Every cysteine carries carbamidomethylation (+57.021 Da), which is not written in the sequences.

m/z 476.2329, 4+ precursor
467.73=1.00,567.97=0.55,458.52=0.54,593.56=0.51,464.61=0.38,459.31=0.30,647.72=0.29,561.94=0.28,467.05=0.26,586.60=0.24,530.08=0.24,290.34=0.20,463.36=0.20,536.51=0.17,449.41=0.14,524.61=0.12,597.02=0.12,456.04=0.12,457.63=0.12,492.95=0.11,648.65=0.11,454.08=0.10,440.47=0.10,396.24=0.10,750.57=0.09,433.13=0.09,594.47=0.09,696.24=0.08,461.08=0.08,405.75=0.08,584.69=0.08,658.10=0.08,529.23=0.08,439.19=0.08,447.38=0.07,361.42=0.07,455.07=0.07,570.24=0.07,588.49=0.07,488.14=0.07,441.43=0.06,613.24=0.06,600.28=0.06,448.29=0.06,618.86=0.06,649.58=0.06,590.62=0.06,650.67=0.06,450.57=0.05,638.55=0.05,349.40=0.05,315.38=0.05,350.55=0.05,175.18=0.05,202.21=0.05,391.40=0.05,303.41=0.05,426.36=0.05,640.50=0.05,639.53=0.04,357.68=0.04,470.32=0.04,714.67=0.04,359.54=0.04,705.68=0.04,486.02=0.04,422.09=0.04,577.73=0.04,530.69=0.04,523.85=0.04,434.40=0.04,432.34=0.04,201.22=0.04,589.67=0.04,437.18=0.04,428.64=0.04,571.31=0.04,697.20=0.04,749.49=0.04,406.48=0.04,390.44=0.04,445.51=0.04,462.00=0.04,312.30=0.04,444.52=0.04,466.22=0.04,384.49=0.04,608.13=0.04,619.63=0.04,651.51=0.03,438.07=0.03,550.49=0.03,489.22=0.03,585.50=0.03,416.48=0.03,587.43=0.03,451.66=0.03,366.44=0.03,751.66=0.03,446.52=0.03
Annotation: no assignments
Call: unassigned
Measured neutral mass: 1900.902 Da

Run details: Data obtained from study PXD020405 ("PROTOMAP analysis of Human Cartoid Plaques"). This one is from Homo sapiens. enzyme=trypsin. Fragmentation technique: CID. MS2 resolution: low (0.5 m/z tolerance).